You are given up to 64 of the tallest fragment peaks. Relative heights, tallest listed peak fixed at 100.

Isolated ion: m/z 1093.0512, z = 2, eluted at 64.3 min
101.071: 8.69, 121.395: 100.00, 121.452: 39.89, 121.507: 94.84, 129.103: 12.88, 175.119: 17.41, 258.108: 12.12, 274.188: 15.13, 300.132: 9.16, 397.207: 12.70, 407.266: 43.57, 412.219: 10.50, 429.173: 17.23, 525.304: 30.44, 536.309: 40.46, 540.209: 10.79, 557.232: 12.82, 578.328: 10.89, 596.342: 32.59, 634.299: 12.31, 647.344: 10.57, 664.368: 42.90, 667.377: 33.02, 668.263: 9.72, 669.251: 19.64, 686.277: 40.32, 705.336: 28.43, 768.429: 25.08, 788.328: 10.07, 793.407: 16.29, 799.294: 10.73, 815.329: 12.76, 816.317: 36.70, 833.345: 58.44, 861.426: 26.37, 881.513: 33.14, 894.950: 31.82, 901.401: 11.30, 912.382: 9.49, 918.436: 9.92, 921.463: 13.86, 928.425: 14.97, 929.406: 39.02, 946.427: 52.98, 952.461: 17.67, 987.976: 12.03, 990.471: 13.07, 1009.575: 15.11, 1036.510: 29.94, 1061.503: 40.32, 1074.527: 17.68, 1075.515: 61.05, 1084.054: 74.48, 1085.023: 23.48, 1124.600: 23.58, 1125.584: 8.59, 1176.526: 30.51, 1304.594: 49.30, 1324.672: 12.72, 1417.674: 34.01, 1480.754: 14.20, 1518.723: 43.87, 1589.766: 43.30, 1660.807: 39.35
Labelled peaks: y1 175.119, y2 274.188, y5 634.299, y6 705.336, y8 861.426, y9 990.471, y10 1061.503, y11 1176.526, y12 1304.594, y13 1417.674, y14 1518.723, y15 1589.766, y16 1660.807, y17²⁺ 894.950, y18²⁺ 952.461, y19²⁺ 987.976, y20²⁺ 1036.510, b4 397.207, b5 525.304, b6 596.342, b7 667.377, b8 768.429, b9 881.513, b10 1009.575, b11 1124.600, b13 1324.672, b15 1480.754, b6-H2O 578.328, p-H2O²⁺ 1084.054, int. AEG 258.108, int. PADK 412.219, immonium Q 101.071
Suggested sequence: LPADKAATLQDAEGVAC(cam)AEVR
Match confidence: 0.99
Error: +1.5 ppm | Matched intensity: 48% | Backbone bonds with an ion: 17 of 20 | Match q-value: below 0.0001

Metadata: Metaproteomic survey of 17 fermented foods, each analysed in triplicate, to measure how much microbial protein contributes to the food proteome. This subset holds three tempeh runs. Sample details: material: tempeh; extract: SDS lysate, S-Trap tryptic peptides. Proteolysis was carried out with trypsin. The spectra come from Orbitrap Exploris 480, and fragmentation was by HCD.